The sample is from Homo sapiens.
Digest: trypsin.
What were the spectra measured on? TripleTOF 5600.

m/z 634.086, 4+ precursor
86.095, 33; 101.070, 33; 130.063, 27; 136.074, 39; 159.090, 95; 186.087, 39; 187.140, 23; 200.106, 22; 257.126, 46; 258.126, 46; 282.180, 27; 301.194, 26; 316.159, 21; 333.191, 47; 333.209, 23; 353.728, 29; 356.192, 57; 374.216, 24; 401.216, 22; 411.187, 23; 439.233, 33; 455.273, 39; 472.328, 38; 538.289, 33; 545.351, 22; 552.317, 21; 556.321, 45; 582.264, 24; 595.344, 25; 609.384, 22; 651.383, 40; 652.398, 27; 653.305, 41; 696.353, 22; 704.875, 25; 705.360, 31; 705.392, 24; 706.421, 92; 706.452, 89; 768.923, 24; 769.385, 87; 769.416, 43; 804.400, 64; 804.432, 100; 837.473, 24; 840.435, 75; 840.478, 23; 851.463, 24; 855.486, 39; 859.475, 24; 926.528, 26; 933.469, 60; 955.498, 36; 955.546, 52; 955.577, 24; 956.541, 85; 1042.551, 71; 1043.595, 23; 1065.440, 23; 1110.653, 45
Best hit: AGQVVTIWAAGAGATHSPPTDLVWK
Assignment confidence: fairly confident
Modified residues: none | Molecular formula: C116H177N31O33 | From protein: Prelamin-A/C (LMNA, P02545) | Protein positions: 491-515 | Organism: Homo sapiens | Precursor neutral mass: 2532.315 Da | Order not shown by the fragments: A1-Q3, I7-W8, A10-A12, G13-H16, P18-D21, L22-V23, W24-K25
Labelled peaks: 86.10 = imm. L/I | 101.07 = a(2) | 159.09 = imm. W | 186.09 = internal GAG | 200.11 = internal AAG | 257.13 = b(3) | 333.19 = y(2) | 356.19 = b(4) | 411.19 = internal PPTD | 455.27 = b(5) | 538.29 = b(6)-H2O | 545.35 = y(4) | 556.32 = b(6) | 651.38 = b(7)-H2O | 696.35 = y(13)-NH3++ | 704.88 = y(13)++ | 804.40 = y(16)++ | 837.47 = b(8)-H2O | 840.48 = y(7)-H2O | 855.49 = b(8) | 926.53 = b(9) | 955.55 = y(8) | 1042.55 = y(9)